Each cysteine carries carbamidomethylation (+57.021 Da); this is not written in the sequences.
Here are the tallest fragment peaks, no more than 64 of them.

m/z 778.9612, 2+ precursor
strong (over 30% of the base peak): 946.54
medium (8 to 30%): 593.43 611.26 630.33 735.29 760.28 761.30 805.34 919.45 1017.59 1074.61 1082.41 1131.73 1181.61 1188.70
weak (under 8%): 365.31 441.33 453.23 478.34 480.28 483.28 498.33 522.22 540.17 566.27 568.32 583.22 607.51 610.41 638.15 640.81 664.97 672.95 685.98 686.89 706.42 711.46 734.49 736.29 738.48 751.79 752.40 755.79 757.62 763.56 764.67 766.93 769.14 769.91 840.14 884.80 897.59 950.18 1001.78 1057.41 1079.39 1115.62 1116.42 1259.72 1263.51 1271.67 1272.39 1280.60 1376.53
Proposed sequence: ALIAGGGAPEIELALR(+6.02)
Probability correct: 0.99
Mods: a heavy SILAC label on R16
Error: +3.2 ppm
Share of listed intensity explained: 50%
Taxon: Mus musculus
Stretches of unproven order: A1-L2, P9-I11, A14-R16
What each peak is: 365.31 is y3, 478.34 is y4, 483.28 is b6, 522.22 is b7-18, 566.27 is y11^2, 593.43 is b8-18, 607.51 is y5, 611.26 is b8, 630.33 is y13^2, 686.89 is y14^2, 769.91 is prec-18^2, 946.54 is y8, 1017.59 is y9, 1074.61 is y10, 1131.73 is y11, 1188.70 is y12, 1259.72 is y13

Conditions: The sample is from Mus musculus. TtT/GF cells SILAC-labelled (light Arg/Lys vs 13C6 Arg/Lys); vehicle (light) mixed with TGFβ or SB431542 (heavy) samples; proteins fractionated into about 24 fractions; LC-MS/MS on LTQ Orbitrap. Sample conditions: strain: TtT/GF; material: cultured cells; silac mix: vehicle (light) and SB431542 TGFβ receptor I inhibitor (heavy); fraction: fraction 5. Protease for the digest: trypsin. Spectra were acquired on LTQ Orbitrap. Fragments were measured at unit resolution, so match them within 0.5 m/z.